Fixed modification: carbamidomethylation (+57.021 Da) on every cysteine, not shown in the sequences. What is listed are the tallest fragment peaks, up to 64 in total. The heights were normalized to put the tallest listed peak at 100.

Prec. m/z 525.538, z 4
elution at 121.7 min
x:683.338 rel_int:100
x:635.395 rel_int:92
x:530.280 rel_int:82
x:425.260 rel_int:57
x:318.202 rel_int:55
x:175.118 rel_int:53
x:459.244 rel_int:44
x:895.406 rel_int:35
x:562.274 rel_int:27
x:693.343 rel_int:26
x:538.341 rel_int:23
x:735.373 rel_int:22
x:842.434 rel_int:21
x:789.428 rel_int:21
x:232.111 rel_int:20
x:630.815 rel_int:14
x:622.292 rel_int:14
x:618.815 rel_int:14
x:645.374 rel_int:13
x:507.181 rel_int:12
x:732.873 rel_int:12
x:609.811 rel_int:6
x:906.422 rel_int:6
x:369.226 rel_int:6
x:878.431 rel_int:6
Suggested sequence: TALREAAEHGSLEVPLHLR
Estimated probability: 90%
Modifications: none; Elemental formula: C91H151N29O28; Intensity explained: 59%; Backbone bonds with an ion: 8 of 18; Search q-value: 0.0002; Order taken from the database: T1-E8, H9-S11, H17-L18
Ions assigned: 683.34: b13++, 635.40: y5, 425.26: y3, 318.20: y5++, 175.12: y1, 562.27: b11++, 538.34: y4, 842.43: b8, 618.82: b12++, 732.87: b14++, 609.81: b12-H2O++

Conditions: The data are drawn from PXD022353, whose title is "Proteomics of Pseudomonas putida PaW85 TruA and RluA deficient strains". The specimen is from Pseudomonas putida KT2440. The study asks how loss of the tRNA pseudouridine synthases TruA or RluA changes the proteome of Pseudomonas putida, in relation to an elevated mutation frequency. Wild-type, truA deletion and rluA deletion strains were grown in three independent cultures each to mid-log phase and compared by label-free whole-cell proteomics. Experimental condition: strain: PaW85 (KT2440 isogenic); material: whole cells; genotype: rluA deletion; medium: M9 glucose + casamino acids; time: mid-log phase. For digestion, trypsin was used. Source instrument: LTQ Orbitrap XL.